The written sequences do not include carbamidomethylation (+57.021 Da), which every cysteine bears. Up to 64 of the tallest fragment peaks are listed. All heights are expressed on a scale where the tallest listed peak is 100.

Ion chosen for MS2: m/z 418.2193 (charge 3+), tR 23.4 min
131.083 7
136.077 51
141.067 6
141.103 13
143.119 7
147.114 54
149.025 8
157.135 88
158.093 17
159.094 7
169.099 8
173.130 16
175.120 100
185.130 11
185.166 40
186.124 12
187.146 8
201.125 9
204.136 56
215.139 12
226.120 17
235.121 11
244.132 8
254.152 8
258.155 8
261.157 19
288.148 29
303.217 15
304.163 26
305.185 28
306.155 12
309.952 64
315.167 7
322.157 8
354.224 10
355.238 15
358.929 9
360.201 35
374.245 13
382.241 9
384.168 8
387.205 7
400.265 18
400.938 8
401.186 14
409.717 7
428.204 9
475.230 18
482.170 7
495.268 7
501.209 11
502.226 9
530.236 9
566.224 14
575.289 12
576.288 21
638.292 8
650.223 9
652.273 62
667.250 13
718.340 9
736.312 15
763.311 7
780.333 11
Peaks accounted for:
y(1)	147.11
a(2)	185.17
y(2)	261.16
y(3)	374.25
y(6)	718.34
y(7)^2	428.20
y(2)-NH3	244.13
y(2)^2	131.08
Match: VIANHDNDINK
Confidence in the match: 45%
Observed mass: 1251.636 Da

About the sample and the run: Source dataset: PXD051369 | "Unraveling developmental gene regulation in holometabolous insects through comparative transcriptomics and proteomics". Sample species: Bombyx mori. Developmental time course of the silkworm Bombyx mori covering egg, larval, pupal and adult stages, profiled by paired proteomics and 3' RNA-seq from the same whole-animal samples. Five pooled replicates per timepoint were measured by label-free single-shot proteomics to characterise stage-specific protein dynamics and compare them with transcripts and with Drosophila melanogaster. Sample conditions: material: whole animal; time: egg, freshly laid (white); stage: egg. The digesting enzyme was trypsin. The mass spectrometer used was Orbitrap Exploris 480, with HCD as the fragmentation method.